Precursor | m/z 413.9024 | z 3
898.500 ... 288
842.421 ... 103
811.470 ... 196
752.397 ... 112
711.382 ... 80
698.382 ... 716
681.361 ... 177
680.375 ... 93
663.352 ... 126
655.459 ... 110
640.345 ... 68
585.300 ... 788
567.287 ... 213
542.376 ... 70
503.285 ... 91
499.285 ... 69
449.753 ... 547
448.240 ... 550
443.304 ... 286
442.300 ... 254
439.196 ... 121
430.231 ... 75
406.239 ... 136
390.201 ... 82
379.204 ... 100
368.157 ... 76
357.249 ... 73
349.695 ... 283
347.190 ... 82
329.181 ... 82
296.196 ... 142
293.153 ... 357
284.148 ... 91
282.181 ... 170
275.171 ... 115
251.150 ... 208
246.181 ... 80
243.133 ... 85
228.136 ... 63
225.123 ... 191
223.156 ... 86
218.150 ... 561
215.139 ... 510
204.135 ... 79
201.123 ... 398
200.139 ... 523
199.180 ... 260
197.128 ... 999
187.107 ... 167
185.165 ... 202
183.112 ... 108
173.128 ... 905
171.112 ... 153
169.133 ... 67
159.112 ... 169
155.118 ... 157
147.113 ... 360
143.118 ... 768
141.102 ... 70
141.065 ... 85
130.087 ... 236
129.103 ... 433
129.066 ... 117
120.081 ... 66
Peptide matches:
- ELVSLLHTEAK | confident, 99%
PTMs: none
Theoretical neutral mass: 1238.6871 Da
Precursor error: -1.4 ppm
Bond coverage: 9 of 10
Residues whose order the peaks leave open: E1-L2
Identified fragments: 585.300: y5; 698.382: y6; 218.150: y2; 448.240: y4; 449.753: y8^2; 200.139: y2-H2O; 215.139: a2; 129.103: y1-H2O; 201.123: y2-NH3; 147.113: y1; 293.153: y5^2; 898.500: y8; 349.695: y6^2; 130.087: y1-NH3; 567.287: y5-H2O; 251.150: internal LH; 811.470: y7; 225.123: b2-H2O; 681.361: y6-NH3; 159.112: internal VS-CO; 187.107: internal VS; 406.239: y7^2; 439.196: internal HTEA; 680.375: y6-H2O; 284.148: y5-H2O^2; 223.156: internal LH-CO; 243.133: b2; 347.190: y3; 329.181: y3-H2O; 368.157: internal HTE; 430.231: y4-H2O; 499.285: y9^2

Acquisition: The enzyme used for digestion was trypsin. Instrument: Q Exactive HF; fragmentation: HCD.